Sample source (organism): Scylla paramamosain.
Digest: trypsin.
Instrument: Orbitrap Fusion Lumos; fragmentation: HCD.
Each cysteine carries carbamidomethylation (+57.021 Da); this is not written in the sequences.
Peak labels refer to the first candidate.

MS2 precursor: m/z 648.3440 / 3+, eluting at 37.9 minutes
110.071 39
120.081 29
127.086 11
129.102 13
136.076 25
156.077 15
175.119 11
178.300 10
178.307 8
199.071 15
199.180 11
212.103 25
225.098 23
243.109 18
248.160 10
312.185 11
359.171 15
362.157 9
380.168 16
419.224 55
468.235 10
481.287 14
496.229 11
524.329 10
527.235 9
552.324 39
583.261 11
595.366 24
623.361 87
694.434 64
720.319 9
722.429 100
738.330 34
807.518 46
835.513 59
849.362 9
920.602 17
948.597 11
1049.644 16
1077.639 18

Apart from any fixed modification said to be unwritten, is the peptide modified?
No, none to report.

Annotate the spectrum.
| m/z | ion |
|---|---|
| 156.077 | y_1 |
| 243.109 | y_2 |
| 380.168 | y_3 |
| 527.235 | y_4 |
| 738.330 | y_6 |
| 481.287 | b_4 |
| 552.324 | b_5 |
| 623.361 | b_6 |
| 312.185 | b_6²⁺ |
| 722.429 | b_7 |
| 835.513 | b_8 |
| 948.597 | b_9 |
| 1077.639 | b_10 |
| 225.098 | y_2-H2O |
| 362.157 | y_3-H2O |
| 720.319 | y_6-H2O |
| 849.362 | y_7-NH3 |
| 127.086 | b_2-NH3²⁺ |
| 175.119 | b_3-H2O²⁺ |
| 524.329 | a_5 |
| 595.366 | a_6 |
| 694.434 | a_7 |
| 807.518 | a_8 |
| 920.602 | a_9 |
| 1049.644 | a_10 |
| 212.103 | int(PN) |
| 359.171 | int(PNF) |
| 496.229 | int(PNFH) |
| 583.261 | int(PNFHS) |
| 110.071 | imm(H) |
| 120.081 | imm(F) |

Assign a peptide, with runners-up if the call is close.
RIPNAAVLLEQPNFHSH (0.99)

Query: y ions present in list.
y1, y2, y3, y4 and y6.